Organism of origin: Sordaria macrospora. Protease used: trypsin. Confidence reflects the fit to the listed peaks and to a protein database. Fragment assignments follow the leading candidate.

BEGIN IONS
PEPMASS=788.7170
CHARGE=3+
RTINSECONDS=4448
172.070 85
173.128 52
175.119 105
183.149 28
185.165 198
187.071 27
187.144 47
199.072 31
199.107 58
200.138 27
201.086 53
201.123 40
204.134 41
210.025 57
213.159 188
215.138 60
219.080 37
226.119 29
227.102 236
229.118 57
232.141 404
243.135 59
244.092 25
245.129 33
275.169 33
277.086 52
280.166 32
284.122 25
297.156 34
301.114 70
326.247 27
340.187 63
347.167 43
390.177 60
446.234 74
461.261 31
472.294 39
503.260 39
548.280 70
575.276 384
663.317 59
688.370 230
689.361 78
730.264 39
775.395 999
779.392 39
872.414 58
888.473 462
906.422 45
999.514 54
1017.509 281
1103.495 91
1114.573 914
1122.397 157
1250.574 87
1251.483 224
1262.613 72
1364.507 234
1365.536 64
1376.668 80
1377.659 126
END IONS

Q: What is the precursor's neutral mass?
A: The calculation (m/z − 1.00728) × 3 returns 2363.129 Da.

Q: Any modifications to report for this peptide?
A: Yes: oxidation on M4.

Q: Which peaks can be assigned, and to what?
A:
mz,ion
175.12,y1 +R
232.14,y2 +G
347.17,y3 +D
446.23,y4 +V
575.28,y5 +E
688.37,y6 +I
775.40,y7 +S
888.47,y8 +L
1017.51,y9 +E
1114.57,y10 +P
1376.67,y12 +DF
172.07,b2 +GN
301.11,b3 +E
1103.50,b10
1250.57,b11 +F
999.51,y9-H2O
730.26,b7-NH3
173.13,LS-CO internal
185.17,VL-CO internal
199.11,PE-CO internal
201.09,AE internal
201.12,LS internal
213.16,VL internal
215.14,EL-CO internal
219.08,M(+15.99)A internal
227.10,PE internal
229.12,EV internal
243.14,EL internal
244.09,NE internal
245.13,FP internal
277.09,EM(+15.99) internal
340.19,PEL internal

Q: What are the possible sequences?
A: GNEM(+15.99)AEVLKDFPELSIEVDGR
Chance of being right: 0.99

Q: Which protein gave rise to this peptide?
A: V-type proton ATPase catalytic subunit A (SMACR_07533, A0A8S8ZUJ3), residues 500 to 520.